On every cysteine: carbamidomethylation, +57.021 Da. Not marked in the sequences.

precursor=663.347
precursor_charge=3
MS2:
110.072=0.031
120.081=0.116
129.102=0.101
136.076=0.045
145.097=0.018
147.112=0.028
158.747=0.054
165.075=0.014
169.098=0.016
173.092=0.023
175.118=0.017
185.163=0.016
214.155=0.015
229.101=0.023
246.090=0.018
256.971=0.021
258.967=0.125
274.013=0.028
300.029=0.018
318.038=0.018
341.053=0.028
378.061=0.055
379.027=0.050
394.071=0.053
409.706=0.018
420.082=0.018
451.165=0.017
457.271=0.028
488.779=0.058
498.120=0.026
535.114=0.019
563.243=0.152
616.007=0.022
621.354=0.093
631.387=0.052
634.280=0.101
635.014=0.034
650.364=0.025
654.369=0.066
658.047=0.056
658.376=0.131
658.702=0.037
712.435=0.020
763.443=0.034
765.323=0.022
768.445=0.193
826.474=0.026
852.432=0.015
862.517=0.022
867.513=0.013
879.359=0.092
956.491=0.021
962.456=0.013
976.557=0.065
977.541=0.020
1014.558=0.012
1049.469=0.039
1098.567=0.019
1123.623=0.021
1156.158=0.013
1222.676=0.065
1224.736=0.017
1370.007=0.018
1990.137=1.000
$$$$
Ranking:
1. TALKQQGVLGLNMAPCMR	90%
Mods: only the fixed ones; Calculated mass: 1987.0165 Da; Backbone bonds with an ion: 8 of 17; From protein: Probable E3 ubiquitin-protein ligase HERC1 (HERC1, Q15751); Protein's organism: Homo sapiens; Neutral mass: 1987.019 Da; Order taken from the database: T1-A2, L3-V8, G10-L11, P15-M17
Peak identities:
145.097: a2
173.092: b2
175.118: y1
563.243: y4
634.280: y5
765.323: y6
826.474: b8
879.359: y7
1049.469: y9

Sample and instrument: In terms of species, the sample is from Homo sapiens. Proteolytic enzyme: trypsin. Run on Q Exactive Plus. Note that fragments of known charge are reported as if singly charged.